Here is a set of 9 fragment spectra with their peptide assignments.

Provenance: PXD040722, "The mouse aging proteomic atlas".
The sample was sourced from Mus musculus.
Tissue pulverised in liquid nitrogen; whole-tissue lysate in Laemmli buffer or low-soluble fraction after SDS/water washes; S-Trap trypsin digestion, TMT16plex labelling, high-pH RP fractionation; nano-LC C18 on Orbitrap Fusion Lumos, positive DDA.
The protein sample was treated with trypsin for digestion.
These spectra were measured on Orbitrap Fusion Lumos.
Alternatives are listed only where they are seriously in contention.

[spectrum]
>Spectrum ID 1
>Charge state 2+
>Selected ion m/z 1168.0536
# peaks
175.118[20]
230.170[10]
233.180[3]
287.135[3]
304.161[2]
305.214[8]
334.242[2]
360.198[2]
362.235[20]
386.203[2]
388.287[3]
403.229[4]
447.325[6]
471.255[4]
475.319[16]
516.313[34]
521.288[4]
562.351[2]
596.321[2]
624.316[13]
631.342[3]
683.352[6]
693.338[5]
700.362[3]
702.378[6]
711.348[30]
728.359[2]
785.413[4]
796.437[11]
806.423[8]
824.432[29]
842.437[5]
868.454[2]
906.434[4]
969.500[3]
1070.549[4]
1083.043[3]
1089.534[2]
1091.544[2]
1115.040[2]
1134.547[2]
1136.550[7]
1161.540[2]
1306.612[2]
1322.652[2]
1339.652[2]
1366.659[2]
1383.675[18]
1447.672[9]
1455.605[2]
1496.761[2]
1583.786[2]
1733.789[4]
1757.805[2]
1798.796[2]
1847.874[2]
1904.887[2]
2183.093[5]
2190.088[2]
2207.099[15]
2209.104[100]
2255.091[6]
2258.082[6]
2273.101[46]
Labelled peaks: 175.118 y1 +R, 304.161 y2 +E, 403.229 y3 +V, 516.313 y4 +I, 631.342 y5 +D, 702.378 y6 +A, 362.235 b1 +[+304.2071]-G, 475.319 b2 +L, 624.316 b3 +C[+45.9877], 711.348 b4 +S, 824.432 b5 +L, 1339.652 b10, 287.135 y2-NH3, 386.203 y3-NH3, 785.413 y7-CH4SO, 1134.547 y10-CH4SO, 1447.672 y13-CH4SO, 693.338 b4-H2O, 806.423 b5-H2O, 334.242 a1, 447.325 a2, 596.321 a3, 683.352 a4, 796.437 a5, 305.214 intact tag
Match: [+304.2071]-GLC[+45.9877]SLPSETTM[+15.9949]M[+15.9949]ADIVER
ID confidence: 90%

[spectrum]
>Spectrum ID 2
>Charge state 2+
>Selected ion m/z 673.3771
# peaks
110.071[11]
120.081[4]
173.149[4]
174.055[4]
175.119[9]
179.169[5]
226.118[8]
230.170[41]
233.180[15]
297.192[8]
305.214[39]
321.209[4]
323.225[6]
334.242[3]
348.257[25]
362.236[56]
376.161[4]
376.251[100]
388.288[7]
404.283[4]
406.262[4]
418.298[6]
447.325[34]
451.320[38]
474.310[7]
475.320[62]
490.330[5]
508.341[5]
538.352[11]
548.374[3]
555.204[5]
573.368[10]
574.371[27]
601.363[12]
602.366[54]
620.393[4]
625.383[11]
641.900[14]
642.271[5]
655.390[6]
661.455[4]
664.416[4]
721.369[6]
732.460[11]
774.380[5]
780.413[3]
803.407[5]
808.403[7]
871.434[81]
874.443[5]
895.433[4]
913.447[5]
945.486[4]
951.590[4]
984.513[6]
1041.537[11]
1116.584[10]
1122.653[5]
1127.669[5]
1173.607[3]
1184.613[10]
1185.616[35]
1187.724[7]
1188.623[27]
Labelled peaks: 451.320 y1 +K[+304.2071], 538.352 y2 +S, 625.383 y3 +S, 774.380 y4 +C[+45.9877], 871.434 y5 +P, 984.513 y6 +L, 362.236 b1 +[+304.2071]-G, 475.320 b2 +L, 721.369 b4 +PC[+45.9877], 808.403 b5 +S, 895.433 b6 +S, 334.242 a1, 447.325 a2, 305.214 intact tag
Match: [+304.2071]-GLPC[+45.9877]SSK[+304.2071]
ID confidence: 90%

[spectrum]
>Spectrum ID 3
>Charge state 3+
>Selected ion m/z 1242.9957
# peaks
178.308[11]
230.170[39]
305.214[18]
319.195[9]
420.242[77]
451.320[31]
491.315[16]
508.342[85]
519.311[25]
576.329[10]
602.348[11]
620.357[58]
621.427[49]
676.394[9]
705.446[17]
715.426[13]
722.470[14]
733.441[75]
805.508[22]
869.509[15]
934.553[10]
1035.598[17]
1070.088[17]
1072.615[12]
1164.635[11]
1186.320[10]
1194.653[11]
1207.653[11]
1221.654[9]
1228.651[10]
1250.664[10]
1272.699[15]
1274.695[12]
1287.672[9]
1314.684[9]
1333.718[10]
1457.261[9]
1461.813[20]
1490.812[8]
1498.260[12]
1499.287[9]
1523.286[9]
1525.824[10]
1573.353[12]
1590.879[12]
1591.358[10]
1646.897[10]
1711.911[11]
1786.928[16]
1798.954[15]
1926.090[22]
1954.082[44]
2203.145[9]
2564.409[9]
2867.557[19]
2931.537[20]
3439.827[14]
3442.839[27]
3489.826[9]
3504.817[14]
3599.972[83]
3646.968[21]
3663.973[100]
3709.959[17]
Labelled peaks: 451.320 y1 +K[+304.2071], 508.342 y2 +G, 621.427 y3 +L, 722.470 y4 +T, 869.509 y5 +M[+15.9949], 1228.651 y8 +ETE, 420.242 b1 +[+304.2071]-D, 519.311 b2 +V, 620.357 b3 +T, 733.441 b4 +L, 1072.615 b7 +PLE, 1272.699 b9 +AE, 1954.082 b15, 1314.684 b21^2, 705.446 y4-NH3, 805.508 y5-CH4SO, 934.553 y6-CH4SO, 1035.598 y7-CH4SO, 1461.813 y11-CH4SO, 602.348 b3-H2O, 715.426 b4-H2O, 491.315 a2, 1926.090 a15, 1221.654 prec-CH4SO^3, 305.214 intact tag
Match: [+304.2071]-DVTLPLEAERPLVTDM[+15.9949]TPSLETEM[+15.9949]TLGK[+304.2071]
ID confidence: 99%
Modified residues: a TMTpro tag on the N-terminus, oxidation on M16, oxidation on M24 and a TMTpro tag on K28; Elemental formula: C149[13C]14H274N34[15N]4O55S2; Share of listed intensity explained: 51%; Cleavages seen: 14 of 27

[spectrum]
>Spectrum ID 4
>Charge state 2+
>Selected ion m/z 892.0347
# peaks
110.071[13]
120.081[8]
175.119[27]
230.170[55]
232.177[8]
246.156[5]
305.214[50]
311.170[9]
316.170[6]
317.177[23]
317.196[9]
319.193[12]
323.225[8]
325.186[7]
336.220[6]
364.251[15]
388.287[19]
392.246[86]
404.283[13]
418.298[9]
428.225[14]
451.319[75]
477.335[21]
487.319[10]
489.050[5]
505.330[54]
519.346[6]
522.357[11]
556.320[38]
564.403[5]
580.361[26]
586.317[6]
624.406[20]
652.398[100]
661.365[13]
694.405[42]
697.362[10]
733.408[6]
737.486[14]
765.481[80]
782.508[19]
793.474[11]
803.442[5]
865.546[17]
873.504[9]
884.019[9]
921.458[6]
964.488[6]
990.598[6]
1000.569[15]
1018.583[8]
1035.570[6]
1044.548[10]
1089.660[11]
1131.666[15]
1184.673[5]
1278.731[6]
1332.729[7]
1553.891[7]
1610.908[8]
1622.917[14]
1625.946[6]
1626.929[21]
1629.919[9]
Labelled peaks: 451.319 y1 +K[+304.2071], 580.361 y2 +E, 694.405 y3 +N, 793.474 y4 +V, 1018.583 y6 +QP, 1131.666 y7 +L, 1278.731 y8 +F, 392.246 b1 +[+304.2071]-S, 505.330 b2 +I, 652.398 b3 +F, 765.481 b4 +L, 990.598 b6 +QP, 1089.660 b7 +V, 873.504 y5-NH3, 1000.569 y6-H2O, 487.319 b2-H2O, 364.251 a1, 477.335 a2, 624.406 a3, 737.486 a4, 311.170 int. PVN, 325.186 int. QPV, 120.081 F immonium, 305.214 intact tag
Match: [+304.2071]-SIFLQPVNEK[+304.2071]
ID confidence: 99%
Modified residues: a TMTpro tag on the N-terminus and a TMTpro tag on K10; Elemental formula: C70[13C]14H137N15[15N]4O22; Share of listed intensity explained: 59%; Cleavages seen: 8 of 9

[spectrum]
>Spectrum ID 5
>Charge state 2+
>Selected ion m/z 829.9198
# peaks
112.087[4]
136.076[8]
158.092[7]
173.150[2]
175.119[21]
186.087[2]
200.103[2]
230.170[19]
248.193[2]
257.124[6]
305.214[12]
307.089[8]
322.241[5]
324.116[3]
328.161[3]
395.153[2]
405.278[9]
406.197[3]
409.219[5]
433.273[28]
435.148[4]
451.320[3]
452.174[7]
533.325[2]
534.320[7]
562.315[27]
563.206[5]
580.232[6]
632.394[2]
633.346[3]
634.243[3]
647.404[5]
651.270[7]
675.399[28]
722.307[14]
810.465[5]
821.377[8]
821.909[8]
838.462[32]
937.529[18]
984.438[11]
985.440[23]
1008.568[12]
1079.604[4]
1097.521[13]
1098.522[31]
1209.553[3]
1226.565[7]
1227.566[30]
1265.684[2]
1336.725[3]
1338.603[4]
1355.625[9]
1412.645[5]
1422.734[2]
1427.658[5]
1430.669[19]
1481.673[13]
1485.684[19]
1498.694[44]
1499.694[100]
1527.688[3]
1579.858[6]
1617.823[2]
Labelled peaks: 175.119 y1 +R, 324.116 y2 +C[+45.9877], 395.153 y3 +A, 452.174 y4 +G, 580.232 y5 +Q, 651.270 y6 +A, 722.307 y7 +A, 821.377 y8 +V, 984.438 y9 +Y, 1097.521 y10 +L, 1226.565 y11 +E, 433.273 b1 +[+304.2071]-Q, 562.315 b2 +E, 675.399 b3 +L, 838.462 b4 +Y, 937.529 b5 +V, 1008.568 b6 +A, 1079.604 b7 +A, 158.092 y1-NH3, 307.089 y2-NH3, 435.148 y4-NH3, 563.206 y5-NH3, 634.243 y6-NH3, 405.278 a1, 534.320 a2, 647.404 a3, 810.465 a4, 186.087 int. QG, 200.103 int. AQ, 257.124 int. AQG, 328.161 int. AAQG, 406.197 int. ELY, 112.087 R-NH3 immonium, 136.076 Y immonium, 305.214 intact tag
Match: [+304.2071]-QELYVAAQGAC[+45.9877]R
ID confidence: 90%

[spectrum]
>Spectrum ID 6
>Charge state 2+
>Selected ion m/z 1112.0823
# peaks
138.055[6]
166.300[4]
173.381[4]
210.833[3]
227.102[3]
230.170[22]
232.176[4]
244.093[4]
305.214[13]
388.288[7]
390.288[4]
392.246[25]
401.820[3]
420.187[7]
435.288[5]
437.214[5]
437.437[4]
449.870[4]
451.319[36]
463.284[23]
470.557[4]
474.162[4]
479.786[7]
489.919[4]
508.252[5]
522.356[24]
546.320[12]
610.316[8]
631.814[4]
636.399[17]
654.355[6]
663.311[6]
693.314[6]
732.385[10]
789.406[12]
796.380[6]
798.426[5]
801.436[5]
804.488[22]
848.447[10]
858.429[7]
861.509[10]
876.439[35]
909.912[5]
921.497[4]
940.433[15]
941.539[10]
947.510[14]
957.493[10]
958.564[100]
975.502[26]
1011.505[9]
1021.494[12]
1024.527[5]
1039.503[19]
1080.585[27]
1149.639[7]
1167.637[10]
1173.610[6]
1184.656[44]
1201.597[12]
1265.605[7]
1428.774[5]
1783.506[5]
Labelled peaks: 451.319 y1 +K[+304.2071], 522.356 y2 +A, 636.399 y3 +N, 804.488 y5 +PA, 861.509 y6 +G, 958.564 y7 +P, 1184.656 y9 +PE, 392.246 b1 +[+304.2071]-S, 463.284 b2 +A, 610.316 b3 +M[+15.9949], 796.380 b5 +GE, 940.433 b7 +GS, 1039.503 b8 +V, 1265.605 b10 +PE, 941.539 y7-NH3, 1167.637 y9-NH3, 798.426 y14-H2O^2, 546.320 b3-CH4SO, 732.385 b5-CH4SO, 789.406 b6-CH4SO, 876.439 b7-CH4SO, 975.502 b8-CH4SO, 1021.494 b8-H2O, 1201.597 b10-CH4SO, 435.288 a2, 1011.505 a8, 227.102 int. PE, 244.093 int. GEG, 437.214 int. PGPAN, 508.252 int. PGPANA, 305.214 intact tag
Match: [+304.2071]-SAM[+15.9949]GEGSVPEPGPANAK[+304.2071]
ID confidence: 99%
Modified residues: a TMTpro tag on the N-terminus, oxidation on M3 and a TMTpro tag on K17; Elemental formula: C82[13C]14H157N21[15N]4O32S; Share of listed intensity explained: 71%; Cleavages seen: 12 of 16

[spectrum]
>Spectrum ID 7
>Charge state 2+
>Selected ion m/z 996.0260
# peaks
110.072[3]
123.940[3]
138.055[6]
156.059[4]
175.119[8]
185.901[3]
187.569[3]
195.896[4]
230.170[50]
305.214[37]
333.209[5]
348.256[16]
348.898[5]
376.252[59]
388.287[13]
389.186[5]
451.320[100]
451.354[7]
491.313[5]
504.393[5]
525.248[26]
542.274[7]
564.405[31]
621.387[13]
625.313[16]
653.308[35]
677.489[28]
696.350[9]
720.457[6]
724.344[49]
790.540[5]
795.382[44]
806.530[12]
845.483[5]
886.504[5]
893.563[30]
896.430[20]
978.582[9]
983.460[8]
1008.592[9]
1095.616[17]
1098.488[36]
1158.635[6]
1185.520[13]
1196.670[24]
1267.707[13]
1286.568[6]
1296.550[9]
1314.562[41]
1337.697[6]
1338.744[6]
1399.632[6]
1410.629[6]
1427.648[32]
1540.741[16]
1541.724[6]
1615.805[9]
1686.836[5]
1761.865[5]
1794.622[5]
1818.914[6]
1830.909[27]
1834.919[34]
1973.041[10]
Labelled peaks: 451.320 y1 +K[+304.2071], 564.405 y2 +L, 677.489 y3 +L, 806.530 y4 +E, 893.563 y5 +S, 1008.592 y6 +D, 1095.616 y7 +S, 1196.670 y8 +T, 1267.707 y9 +A, 1338.744 y10 +A, 1615.805 y12 +C[+45.9877]Q, 376.252 b1 +[+304.2071]-A, 525.248 b2 +C[+45.9877], 653.308 b3 +Q, 724.344 b4 +A, 795.382 b5 +A, 896.430 b6 +T, 983.460 b7 +S, 1098.488 b8 +D, 1185.520 b9 +S, 1314.562 b10 +E, 1427.648 b11 +L, 1540.741 b12 +L, 1296.550 b10-H2O, 1410.629 b11-NH3, 348.256 a1, 625.313 a3, 696.350 a4, 1286.568 a10, 305.214 intact tag
Match: [+304.2071]-AC[+45.9877]QAATSDSELLK[+304.2071]
ID confidence: 90%

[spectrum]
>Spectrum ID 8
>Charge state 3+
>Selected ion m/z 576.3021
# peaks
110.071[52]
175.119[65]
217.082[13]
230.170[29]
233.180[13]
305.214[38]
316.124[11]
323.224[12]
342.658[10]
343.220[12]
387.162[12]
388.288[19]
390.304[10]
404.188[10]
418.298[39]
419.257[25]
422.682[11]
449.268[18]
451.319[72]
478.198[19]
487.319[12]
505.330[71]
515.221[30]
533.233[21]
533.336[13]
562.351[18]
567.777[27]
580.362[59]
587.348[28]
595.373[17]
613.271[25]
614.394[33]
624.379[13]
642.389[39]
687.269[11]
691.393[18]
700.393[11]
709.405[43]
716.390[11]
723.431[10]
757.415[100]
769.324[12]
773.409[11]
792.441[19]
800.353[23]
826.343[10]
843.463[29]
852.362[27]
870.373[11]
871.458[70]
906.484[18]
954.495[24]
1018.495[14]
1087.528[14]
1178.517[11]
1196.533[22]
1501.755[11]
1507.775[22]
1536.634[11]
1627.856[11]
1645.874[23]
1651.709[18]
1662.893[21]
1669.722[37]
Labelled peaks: 451.319 y1 +K[+304.2071], 580.362 y2 +E, 709.405 y3 +E, 418.298 b1 +[+304.2071]-L, 505.330 b2 +S, 642.389 b3 +H, 757.415 b4 +D, 871.458 b5 +N, 1018.495 b6 +M[+15.9949], 562.351 y2-H2O, 691.393 y3-H2O, 792.441 y4-CH4SO, 906.484 y5-CH4SO, 487.319 b2-H2O, 624.379 b3-H2O, 954.495 b6-CH4SO, 390.304 a1, 614.394 a3, 843.463 a5, 110.071 H immonium, 305.214 intact tag
Match: [+304.2071]-LSHDNM[+15.9949]EEK[+304.2071]
ID confidence: 99%
Modified residues: a TMTpro tag on the N-terminus, oxidation on M6 and a TMTpro tag on K9; Elemental formula: C60[13C]14H121N15[15N]4O25S; Share of listed intensity explained: 50%; Cleavages seen: 8 of 8

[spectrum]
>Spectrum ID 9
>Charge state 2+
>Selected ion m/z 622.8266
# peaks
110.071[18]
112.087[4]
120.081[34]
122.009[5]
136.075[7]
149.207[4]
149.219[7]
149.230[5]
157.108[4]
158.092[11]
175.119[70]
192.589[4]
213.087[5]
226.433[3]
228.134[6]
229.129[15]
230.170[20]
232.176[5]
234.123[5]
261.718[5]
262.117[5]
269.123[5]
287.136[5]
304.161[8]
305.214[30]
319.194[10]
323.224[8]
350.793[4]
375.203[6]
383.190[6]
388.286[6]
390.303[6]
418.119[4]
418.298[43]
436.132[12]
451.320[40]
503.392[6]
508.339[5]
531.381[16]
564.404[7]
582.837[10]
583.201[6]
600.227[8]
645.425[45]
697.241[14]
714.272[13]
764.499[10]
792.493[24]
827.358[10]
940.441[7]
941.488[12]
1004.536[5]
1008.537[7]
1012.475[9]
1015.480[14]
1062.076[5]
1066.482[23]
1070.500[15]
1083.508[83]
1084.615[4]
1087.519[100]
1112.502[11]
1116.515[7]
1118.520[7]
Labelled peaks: 175.119 y1 +R, 304.161 y2 +E, 600.227 y4 +FC[+45.9877], 714.272 y5 +N, 827.358 y6 +I, 418.298 b1 +[+304.2071]-L, 531.381 b2 +I, 645.425 b3 +N, 792.493 b4 +F, 941.488 b5 +C[+45.9877], 157.108 y1-H2O, 158.092 y1-NH3, 287.136 y2-NH3, 436.132 y3-NH3, 583.201 y4-NH3, 697.241 y5-NH3, 390.303 a1, 503.392 a2, 764.499 a4, 375.203 int. INF, 112.087 R-NH3 immonium, 120.081 F immonium, 305.214 intact tag
Match: [+304.2071]-LINFC[+45.9877]ER
ID confidence: 90%